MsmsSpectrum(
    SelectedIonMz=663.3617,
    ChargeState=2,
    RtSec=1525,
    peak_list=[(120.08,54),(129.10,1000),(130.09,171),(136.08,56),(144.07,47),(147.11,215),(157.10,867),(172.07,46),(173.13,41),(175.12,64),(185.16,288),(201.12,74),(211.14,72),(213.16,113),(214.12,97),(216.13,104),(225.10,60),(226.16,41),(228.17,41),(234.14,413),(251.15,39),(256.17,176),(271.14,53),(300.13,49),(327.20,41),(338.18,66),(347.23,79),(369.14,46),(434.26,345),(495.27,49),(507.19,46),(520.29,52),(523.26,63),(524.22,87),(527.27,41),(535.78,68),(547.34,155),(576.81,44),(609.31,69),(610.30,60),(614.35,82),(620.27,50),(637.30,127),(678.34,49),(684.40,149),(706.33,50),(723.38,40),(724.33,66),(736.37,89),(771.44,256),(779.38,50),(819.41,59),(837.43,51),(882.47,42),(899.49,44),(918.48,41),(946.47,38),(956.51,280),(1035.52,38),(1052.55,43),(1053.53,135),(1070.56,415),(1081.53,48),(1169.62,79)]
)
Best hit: (+43.01)-LVNGQSHISLSK, probability 85%; else none of these, probability 15%
PTMs: carbamylation on the N-terminus
Monoisotopic mass: 1324.7099 Da
Error: -0.8 ppm
Bonds covered: 11 of 11
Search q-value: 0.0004
Observed mass: 1324.709 Da
Matched peaks:
| m/z | ion |
|---|---|
| 129.10 | a1 |
| 157.10 | b1 |
| 1070.56 | y10 |
| 234.14 | y2 |
| 434.26 | y4 |
| 956.51 | y9 |
| 771.44 | y7 |
| 147.11 | y1 |
| 256.17 | b2 |
| 130.09 | y1-NH3 |
| 547.34 | y5 |
| 684.40 | y6 |
| 1053.53 | y10-NH3 |
| 216.13 | y2-H2O |
| 214.12 | VN internal |
| 1169.62 | y11 |
| 347.23 | y3 |
| 201.12 | IS internal |
| 535.78 | y10(2+) |
| 338.18 | SHI internal |
| 225.10 | SH internal |
| 271.14 | VNG internal |
| 779.38 | b7 |
| 300.13 | NGQ internal |
| 172.07 | NG internal |
| 576.81 | y11-NH3(2+) |
| 899.49 | y8 |
| 1052.55 | y10-H2O |
| 882.47 | y8-NH3 |
| 527.27 | y10-NH3(2+) |
| 228.17 | a2 |
| 173.13 | IS-CO internal |
| 251.15 | HI internal |

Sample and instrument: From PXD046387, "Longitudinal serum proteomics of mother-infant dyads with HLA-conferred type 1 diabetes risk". The sample material stems from Homo sapiens. Digestion was done with trypsin. How were the spectra acquired? On Q Exactive HF, using HCD.